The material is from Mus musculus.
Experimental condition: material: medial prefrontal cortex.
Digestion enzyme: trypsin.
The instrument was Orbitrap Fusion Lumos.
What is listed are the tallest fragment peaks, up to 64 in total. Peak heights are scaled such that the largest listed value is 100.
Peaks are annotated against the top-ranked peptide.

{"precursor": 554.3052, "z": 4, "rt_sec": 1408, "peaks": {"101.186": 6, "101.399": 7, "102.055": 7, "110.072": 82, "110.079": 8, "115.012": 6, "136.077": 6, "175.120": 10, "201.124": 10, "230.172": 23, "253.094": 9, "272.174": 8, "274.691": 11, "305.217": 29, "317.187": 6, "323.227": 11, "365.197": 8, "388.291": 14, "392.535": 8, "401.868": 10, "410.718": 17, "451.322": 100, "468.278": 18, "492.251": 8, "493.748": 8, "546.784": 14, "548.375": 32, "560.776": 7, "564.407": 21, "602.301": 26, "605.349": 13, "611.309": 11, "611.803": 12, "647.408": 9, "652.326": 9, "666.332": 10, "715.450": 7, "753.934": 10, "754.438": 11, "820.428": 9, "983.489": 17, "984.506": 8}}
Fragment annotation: 451.322 is y1 | 564.407 is y2 | 468.278 is b1 | 820.428 is b4 | 410.718 is b4++ | 983.489 is b5 | 492.251 is b5++ | 560.776 is b6++ | 611.309 is b7++ | 602.301 is b7-H2O++ | 652.326 is b8-NH3++ | 201.124 is int(TV) | 110.072 is H immonium | 136.077 is Y immonium | 305.217 is intact tag
Peptide: (tmtpro)-YHSQYHTVAGSDIK(tmtpro) (99%)
PTMs: a TMTpro tag on the N-terminus and a TMTpro tag on K14
Molecular formula: C87[13C]14H154N22[15N]4O29
Calculated monoisotopic mass: 2213.1726 Da
Precursor error: +8.6 ppm
Intensity explained: 57%
Protein match: Phosphatidylinositol 4-kinase alpha (Pi4ka, E9Q3L2)
Position in protein: 527-540
Precursor neutral mass: 2213.192 Da
Residues whose order the peaks leave open: H2-Q4, V8-D12